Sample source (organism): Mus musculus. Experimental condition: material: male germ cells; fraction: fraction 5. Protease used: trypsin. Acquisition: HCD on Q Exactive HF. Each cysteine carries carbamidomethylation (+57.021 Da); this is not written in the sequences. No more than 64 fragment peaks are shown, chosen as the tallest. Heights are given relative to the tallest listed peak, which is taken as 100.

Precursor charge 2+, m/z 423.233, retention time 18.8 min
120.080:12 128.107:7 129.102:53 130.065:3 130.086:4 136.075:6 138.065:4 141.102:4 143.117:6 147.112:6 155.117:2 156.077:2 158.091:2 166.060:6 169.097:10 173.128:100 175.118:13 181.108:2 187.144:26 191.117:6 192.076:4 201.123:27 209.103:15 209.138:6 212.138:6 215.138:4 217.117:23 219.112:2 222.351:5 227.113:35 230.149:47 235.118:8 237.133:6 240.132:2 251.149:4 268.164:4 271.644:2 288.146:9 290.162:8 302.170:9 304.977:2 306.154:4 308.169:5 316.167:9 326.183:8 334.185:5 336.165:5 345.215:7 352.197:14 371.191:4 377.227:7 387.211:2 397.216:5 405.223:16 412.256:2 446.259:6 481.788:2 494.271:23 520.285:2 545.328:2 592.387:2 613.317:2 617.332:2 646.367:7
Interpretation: TLHPAVHA
P(correct): 99%
Other contenders: none found
Formula: C38H60N12O10
Calculated mass: 844.4555 Da
From protein: Bifunctional purine biosynthesis protein ATIC (Atic, Q9CWJ9)
Residues: 67-74
Taxon: Mus musculus
Order taken from the database: T1-L2, H7-A8
Assigned peaks:
187.144: a2
209.103: y2-H2O
215.138: b2
227.113: y2
268.164: internal PAV
306.154: internal HPA
308.169: y3-H2O
316.167: y6++
326.183: y3
334.185: b3-H2O
352.197: b3
397.216: y4
405.223: internal HPAV
494.271: y5
520.285: b5